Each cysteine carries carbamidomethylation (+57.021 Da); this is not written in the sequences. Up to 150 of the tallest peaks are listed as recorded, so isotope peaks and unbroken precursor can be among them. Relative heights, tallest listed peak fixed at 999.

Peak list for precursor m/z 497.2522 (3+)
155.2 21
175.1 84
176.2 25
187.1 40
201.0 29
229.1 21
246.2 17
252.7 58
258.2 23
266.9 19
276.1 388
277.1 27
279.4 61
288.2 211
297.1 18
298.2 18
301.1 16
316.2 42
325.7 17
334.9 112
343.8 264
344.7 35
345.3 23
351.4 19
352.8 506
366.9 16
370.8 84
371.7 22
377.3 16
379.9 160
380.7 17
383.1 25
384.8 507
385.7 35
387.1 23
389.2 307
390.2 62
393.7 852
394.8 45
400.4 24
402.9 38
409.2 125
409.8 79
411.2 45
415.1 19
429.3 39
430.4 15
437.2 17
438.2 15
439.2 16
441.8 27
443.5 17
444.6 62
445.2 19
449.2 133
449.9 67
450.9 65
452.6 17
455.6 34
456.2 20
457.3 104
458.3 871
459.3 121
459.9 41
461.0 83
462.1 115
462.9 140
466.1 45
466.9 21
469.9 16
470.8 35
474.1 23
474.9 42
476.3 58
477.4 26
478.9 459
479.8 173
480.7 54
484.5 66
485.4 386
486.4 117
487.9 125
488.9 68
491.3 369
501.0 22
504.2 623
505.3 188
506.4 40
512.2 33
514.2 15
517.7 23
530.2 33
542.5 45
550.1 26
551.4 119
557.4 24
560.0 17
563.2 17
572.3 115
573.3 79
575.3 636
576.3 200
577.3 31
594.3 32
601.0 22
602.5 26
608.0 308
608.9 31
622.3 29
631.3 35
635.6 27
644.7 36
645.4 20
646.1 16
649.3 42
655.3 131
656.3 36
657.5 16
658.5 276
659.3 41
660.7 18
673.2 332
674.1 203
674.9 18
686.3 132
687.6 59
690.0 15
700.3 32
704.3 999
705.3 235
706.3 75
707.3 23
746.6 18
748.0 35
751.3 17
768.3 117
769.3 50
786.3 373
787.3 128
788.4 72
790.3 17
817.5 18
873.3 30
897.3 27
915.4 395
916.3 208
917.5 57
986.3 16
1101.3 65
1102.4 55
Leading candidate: IDDLDTIEADLTR [99%]
Molecular formula: C62H104N16O26
Residues whose order the peaks leave open: I1-D2, D3-L4
Ion assignments: 704.3 y6; 458.3 b8^2; 393.7 b7^2; 575.3 y5; 504.2 y4; 384.8 b7-H2O^2; 352.8 y6^2; 915.4 b8; 276.1 y2; 786.3 b7; 491.3 precursor-H2O^3; 673.2 b6; 608.0 b11^2; 389.2 y3; 658.5 b12^2; 343.8 y6-H2O^2; 705.3 y6+i; 288.2 y5^2; 916.3 b8+i; 576.3 y5+i; 505.3 y4+i; 449.2 b8-H2O^2; 686.3 y6-H2O; 787.3 b7+i; 409.2 y7^2; 551.4 b10^2; 768.3 b7-H2O; 572.3 b5; 457.3 b4; 175.1 y1; 1101.3 b10; 390.2 y3+i; 1102.4 b10+i; 769.3 b7-H2O+i; 631.3 y11^2; 201.0 a2; 229.1 b2

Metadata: Source organism: Eubacterium limosum. Cells lysed (RIPA, urea/thiourea), TCA precipitated, reduced, alkylated, trypsin digested; online 2D LC (high-pH C18 in 8 fractions, then low-pH C18) on Orbitrap Fusion, data-dependent MS/MS. The sample: strain: ATCC 8486; genome: CP019962.1; material: cells; treatment: gamma-butyrobetaine as growth substrate; dose: 50 mM; medium: defined anaerobic low salt medium. Digestion: trypsin. Analysis was carried out on Orbitrap Fusion. Fragment masses are of low resolution, good to about 0.5 m/z.